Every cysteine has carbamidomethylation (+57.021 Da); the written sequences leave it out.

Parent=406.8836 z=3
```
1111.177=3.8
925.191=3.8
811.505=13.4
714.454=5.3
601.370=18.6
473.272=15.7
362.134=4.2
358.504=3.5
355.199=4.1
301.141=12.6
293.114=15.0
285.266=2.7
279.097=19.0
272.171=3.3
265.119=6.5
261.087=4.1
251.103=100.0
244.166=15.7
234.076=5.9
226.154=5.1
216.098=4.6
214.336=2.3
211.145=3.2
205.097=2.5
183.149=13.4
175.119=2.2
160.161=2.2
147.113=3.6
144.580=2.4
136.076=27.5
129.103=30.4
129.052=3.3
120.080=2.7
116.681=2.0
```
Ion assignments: 147.11 (y1+ +K) | 244.17 (y2+ +P) | 473.27 (y4+ +TQ) | 601.37 (y5+ +K) | 714.45 (y6+ +L) | 811.51 (y7+ +P) | 279.10 (b2+ +N[Deamidated]Y) | 129.10 (y1-H2O+) | 226.15 (y2-H2O+) | 355.20 (y3-NH3+) | 261.09 (b2-H2O+) | 251.10 (a2+) | 183.15 (PL-CO internal) | 211.15 (PL internal) | 265.12 (YE-CO internal) | 293.11 (YE internal) | 136.08 (immonium Y)
First choice: N[Deamidated]YEPLKTQPK - confident
Chemical formula: C55H87N13O18
Theoretical neutral mass: 1217.6292 Da
Mass error: -0.2 ppm
Intensity explained: 82%
Bonds covered: 7 of 9
Protein match: Epidermal growth factor receptor kinase substrate 8 (EPS8, Q12929)
Position in protein: 524-533
Organism: Homo sapiens
Residues the ladder does not order: N1-Y2, T7-Q8

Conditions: Species: Homo sapiens. The digesting enzyme was trypsin. Fragmentation used: HCD.